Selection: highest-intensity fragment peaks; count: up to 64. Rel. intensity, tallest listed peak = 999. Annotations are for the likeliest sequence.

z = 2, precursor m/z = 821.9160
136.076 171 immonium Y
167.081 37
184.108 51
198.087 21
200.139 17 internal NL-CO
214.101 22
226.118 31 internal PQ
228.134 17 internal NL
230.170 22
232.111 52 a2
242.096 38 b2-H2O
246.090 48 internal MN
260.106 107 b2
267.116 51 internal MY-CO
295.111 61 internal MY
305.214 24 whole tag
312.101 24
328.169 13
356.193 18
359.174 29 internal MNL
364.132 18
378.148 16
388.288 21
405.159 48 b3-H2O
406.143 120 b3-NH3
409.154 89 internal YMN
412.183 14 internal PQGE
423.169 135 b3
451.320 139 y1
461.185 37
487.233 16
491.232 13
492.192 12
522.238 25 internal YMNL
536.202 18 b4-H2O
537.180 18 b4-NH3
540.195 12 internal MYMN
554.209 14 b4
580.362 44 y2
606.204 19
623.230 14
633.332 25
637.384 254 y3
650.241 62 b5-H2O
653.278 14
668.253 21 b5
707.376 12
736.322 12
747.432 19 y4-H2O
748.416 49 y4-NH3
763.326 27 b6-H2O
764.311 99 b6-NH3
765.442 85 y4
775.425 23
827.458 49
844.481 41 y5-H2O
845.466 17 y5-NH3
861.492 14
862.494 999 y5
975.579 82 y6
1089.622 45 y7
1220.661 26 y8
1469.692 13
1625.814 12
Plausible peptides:
1) QMYMNLPQGEK[TMTpro] (confidence 99%)
PTMs: a TMTpro tag on K11
Calculated mass: 1641.8179 Da
Intensity explained: 85%
Neutral mass: 1641.817 Da

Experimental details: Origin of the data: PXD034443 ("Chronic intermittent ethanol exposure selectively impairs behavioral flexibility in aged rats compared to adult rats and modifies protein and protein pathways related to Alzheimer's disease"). Origin (species): Rattus norvegicus. Sample details: material: hippocampus; time: young adult (8 weeks old at start); tmt mix: ethanol gavage and water gavage rats; fraction: 20. The peptides come from proteins digested with trypsin. Note that the instrument was Q Exactive HF.